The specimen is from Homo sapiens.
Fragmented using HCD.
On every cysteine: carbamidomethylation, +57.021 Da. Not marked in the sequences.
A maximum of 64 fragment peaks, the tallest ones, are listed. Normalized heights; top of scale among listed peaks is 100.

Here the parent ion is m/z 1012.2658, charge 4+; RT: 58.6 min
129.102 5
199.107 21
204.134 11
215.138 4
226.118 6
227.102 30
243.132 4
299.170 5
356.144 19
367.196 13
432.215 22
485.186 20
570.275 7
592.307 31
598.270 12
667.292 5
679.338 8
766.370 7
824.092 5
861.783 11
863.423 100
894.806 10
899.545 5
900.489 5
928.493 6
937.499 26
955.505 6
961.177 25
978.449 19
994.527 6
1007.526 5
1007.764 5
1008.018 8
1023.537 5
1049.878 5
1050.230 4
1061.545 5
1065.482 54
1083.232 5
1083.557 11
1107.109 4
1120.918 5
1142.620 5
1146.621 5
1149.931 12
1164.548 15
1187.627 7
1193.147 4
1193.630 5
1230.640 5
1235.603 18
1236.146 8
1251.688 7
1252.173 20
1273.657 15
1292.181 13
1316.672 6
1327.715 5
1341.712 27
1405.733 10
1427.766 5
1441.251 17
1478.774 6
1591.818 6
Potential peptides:
- PEEELSLTFALRQQNVERLSELVQAVSDPSSPQYGK with an M+1 precursor | 90%
Modifications: none
Share of listed intensity explained: 81%
Bonds covered: 20 of 35
Protein's organism: Homo sapiens
Precursor neutral mass: 4045.034 Da (M+1 peak)
Stretches of unproven order: T8-E21, P32-Q33, G35-K36
Fragment assignments: y2 at 204.13; y3 at 367.20; y5 at 592.31; y6 at 679.34; y7 at 766.37; y8 at 863.42; y8 2+ at 432.22; y9 at 978.45; y10 at 1065.48; y11 at 1164.55; y29 3+ at 1083.23; y30 3+ at 1120.92; y31 3+ at 1149.93; y32 3+ at 1187.63; y34 3+ at 1273.66; y35 3+ at 1316.67; b2 at 227.10; b3 at 356.14; b4 at 485.19; b5 at 598.27; b21 3+ at 824.09; b22 2+ at 1292.18; b22 3+ at 861.78; b23 2+ at 1341.71; b23 3+ at 894.81; b24 2+ at 1405.73; b24 3+ at 937.50; b25 2+ at 1441.25; b25 3+ at 961.18; b28 2+ at 1591.82; b28 3+ at 1061.55; y1-H2O at 129.10; b6-H2O at 667.29; a2 at 199.11; a5 at 570.28; prec-NH3 4+ at 1007.76; internal-LT at 215.14; internal-PQ at 226.12; internal-EL at 243.13; internal-VQA at 299.17; prec-NH3 4+ 13C at 1008.02